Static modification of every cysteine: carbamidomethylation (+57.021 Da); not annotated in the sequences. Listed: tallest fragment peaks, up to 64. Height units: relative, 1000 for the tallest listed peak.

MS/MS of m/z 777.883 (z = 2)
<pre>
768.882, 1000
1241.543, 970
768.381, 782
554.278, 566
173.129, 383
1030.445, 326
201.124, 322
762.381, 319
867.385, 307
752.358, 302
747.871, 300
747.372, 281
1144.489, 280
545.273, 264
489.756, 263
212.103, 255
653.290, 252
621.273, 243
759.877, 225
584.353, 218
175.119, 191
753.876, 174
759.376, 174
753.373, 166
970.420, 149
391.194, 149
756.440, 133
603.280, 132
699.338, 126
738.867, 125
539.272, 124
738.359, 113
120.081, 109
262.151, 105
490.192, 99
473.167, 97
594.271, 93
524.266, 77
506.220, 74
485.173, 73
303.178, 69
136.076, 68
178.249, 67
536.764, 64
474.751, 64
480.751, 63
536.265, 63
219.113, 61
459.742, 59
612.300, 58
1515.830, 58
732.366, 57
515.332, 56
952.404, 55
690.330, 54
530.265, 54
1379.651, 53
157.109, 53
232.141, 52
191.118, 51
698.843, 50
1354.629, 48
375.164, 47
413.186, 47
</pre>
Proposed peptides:
1) SLLPNYDVFDESR | 90%
Modifications: none
Molecular formula: C69H103N17O24
Explained intensity: 39%
Neutral mass: 1553.751 Da
Stretches of unproven order: S1-L2
Peak assignments: 120.08 F immonium; 136.08 Y immonium; 157.11 y1-H2O; 173.13 a2; 175.12 y1; 201.12 b2; 212.10 int. PN; 262.15 y2; 375.16 int. PNY; 391.19 y3; 490.19 int. PNYD; 506.22 y4; 621.27 y10(2+); 653.29 y5; 752.36 y6; 867.39 y7; 1030.45 y8; 1144.49 y9; 1241.54 y10; 1354.63 y11

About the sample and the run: Biological source: Moorella thermoacetica ATCC 39073. Sample conditions: strain: ATCC 39073. Proteolytic enzyme: trypsin. Peptides were fragmented with HCD and the spectra were recorded on Orbitrap Fusion Lumos.